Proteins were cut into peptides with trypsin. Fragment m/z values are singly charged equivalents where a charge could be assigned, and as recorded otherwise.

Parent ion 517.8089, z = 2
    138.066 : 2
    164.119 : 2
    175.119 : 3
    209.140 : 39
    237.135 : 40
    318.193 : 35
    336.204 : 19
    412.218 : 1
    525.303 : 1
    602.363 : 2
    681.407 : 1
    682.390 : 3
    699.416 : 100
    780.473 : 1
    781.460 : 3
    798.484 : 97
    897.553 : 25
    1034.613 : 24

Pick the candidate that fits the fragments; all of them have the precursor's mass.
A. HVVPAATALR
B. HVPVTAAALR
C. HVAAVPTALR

A - HVVPAATALR.

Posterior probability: 0.99
Fragment annotation: 175.119 is y1 | 209.140 is a2 | 237.135 is b2 | 318.193 is b3-18 | 336.204 is b3 | 412.218 is internal-PAATA | 525.303 is internal-PAATAL | 602.363 is y6 | 681.407 is y7-18 | 682.390 is y7-17 | 699.416 is y7 | 780.473 is y8-18 | 781.460 is y8-17 | 798.484 is y8 | 897.553 is y9 | 1034.613 is prec